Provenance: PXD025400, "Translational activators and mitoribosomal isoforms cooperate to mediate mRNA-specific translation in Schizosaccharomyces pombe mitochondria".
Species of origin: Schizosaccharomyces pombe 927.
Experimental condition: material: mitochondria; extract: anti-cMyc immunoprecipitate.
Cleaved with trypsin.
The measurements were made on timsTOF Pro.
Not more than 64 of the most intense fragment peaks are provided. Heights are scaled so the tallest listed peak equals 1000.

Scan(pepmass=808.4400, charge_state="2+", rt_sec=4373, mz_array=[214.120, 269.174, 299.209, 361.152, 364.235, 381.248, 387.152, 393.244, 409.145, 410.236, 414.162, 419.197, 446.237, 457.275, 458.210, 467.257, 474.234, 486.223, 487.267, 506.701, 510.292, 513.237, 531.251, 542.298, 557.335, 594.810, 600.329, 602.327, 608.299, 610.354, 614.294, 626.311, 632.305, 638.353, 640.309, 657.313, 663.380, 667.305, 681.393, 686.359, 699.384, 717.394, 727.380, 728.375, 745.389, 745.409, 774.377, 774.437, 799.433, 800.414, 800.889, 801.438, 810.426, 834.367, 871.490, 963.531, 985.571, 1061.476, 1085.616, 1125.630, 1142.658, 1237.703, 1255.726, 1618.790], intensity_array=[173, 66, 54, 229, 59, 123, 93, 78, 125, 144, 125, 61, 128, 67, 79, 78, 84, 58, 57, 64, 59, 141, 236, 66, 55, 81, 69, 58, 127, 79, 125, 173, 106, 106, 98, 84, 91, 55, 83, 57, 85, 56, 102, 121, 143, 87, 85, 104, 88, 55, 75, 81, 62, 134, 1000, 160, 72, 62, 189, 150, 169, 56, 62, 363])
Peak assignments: y7 at 774.437; y8 +P at 871.490; y10 +TI at 1085.616; y11 +G at 1142.658; y12 +I at 1255.726; b3 +GGV at 214.120; b4 +M(ox) at 361.152; b5 +I at 474.234; b6 +G at 531.251; b7 +T at 632.305; b8 +I at 745.389; y11-17 at 1125.630; y12-18 at 1237.703; b5-64 at 410.236; b6-64 at 467.257; b7-18 at 614.294; b8-64 at 681.393; b8-18 at 727.380; a8 at 717.394; parent-18^2 at 799.433; internal PNSD at 414.162; internal M(ox)IGT at 419.197; internal PNSDVI at 626.311
Sequence: GGVM(ox)IGTIPNSDVIVK
Chance of being right: 0.90
Runners-up: -
Formula: C70H122N18O23S
Theoretical neutral mass: 1614.8651 Da
Mass error: +0.2 ppm
Explained intensity: 50%
Bond coverage: 7 of 15
From protein: mRNA cap guanine-N(7) methyltransferase (pcm1, O74880)
Species: Schizosaccharomyces pombe